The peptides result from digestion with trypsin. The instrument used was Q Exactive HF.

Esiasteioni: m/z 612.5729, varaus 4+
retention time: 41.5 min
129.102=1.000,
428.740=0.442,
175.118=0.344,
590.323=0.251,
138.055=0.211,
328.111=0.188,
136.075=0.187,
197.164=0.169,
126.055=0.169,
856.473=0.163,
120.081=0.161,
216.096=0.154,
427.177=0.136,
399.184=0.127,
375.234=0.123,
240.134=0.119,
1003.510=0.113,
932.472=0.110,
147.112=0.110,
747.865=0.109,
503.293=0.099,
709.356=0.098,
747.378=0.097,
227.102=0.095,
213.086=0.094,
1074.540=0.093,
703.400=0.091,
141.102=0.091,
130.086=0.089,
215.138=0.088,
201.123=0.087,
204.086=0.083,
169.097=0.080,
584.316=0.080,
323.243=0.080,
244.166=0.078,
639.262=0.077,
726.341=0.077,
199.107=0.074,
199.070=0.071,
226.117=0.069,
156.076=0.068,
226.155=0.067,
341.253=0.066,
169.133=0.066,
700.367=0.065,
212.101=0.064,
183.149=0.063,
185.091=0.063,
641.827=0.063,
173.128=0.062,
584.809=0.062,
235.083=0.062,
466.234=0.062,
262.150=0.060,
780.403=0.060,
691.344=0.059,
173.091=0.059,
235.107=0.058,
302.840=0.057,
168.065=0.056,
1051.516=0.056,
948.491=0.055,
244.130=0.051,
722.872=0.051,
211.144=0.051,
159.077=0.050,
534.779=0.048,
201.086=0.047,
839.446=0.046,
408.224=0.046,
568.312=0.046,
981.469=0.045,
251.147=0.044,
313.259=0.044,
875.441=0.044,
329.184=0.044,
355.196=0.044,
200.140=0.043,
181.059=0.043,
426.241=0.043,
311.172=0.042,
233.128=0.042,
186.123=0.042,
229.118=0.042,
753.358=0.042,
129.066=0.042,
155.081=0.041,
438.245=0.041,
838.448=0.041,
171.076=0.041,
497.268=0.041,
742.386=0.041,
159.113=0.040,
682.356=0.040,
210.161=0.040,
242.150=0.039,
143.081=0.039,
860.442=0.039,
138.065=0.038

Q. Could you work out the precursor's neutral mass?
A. A neutral mass of 2446.262 Da follows from (m/z − 1.00728) × 4.

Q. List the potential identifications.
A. SQLHKDPAAAPEKAAGGDLSQLSR (99%)

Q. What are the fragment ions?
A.
y1+ 175.12
b2-NH3+ 199.07
b2+ 216.10
int(PAA) 240.13
y2+ 262.15
b3-H2O+ 311.17
b3+ 329.18
int(PEK) 355.20
y3+ 375.23
int(PAAAP) 408.22
a4+ 438.25
b4+ 466.23
int(PEKAA) 497.27
y4+ 503.29
y5+ 590.32
b6-H2O+ 691.34
y6+ 703.40
b6+ 709.36
b14++ 722.87
b8-NH3+ 860.44
y8+ 875.44
y9+ 932.47
b9+ 948.49
y10+ 1003.51
y21-NH3++ 1051.52
y11+ 1074.54